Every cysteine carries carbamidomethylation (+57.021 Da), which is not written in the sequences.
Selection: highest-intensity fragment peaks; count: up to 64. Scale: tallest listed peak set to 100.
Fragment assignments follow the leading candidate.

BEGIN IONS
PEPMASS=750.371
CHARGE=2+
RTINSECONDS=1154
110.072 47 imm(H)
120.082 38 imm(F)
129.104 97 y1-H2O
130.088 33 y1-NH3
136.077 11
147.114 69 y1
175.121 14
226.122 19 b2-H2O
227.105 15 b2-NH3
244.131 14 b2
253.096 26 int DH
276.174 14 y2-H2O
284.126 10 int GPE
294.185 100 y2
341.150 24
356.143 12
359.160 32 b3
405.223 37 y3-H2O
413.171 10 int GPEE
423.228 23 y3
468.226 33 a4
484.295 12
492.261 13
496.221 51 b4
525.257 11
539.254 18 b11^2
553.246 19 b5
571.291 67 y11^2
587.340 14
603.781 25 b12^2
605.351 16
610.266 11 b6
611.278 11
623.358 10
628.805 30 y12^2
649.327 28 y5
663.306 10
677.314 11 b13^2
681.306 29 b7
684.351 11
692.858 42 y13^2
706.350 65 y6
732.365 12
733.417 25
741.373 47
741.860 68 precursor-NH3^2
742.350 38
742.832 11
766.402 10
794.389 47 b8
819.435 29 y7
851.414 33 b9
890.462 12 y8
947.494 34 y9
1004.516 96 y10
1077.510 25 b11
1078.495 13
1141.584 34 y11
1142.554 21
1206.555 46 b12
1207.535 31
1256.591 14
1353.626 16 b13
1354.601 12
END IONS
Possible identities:
* DKDHGGALGPEEFK: high, 99%
Modified residues: none; Formula: C65H98N18O23; Calculated monoisotopic mass: 1498.7052 Da; Intensity explained: 78%; Backbone bonds with an ion: 12 of 13; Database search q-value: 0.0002; From protein: Alpha-actinin-4 (ACTN4, O43707); Protein's organism: Homo sapiens; Neutral mass: 1498.727 Da; Residues the ladder does not order: P10-E11

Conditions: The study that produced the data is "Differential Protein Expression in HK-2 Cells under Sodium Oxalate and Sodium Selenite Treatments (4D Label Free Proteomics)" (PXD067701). The sample analysed here came from Homo sapiens. Sample conditions: strain: HK-2; material: cells. Digestion was done with trypsin. Mass spectrometer: Q Exactive. Fragmentation method: HCD.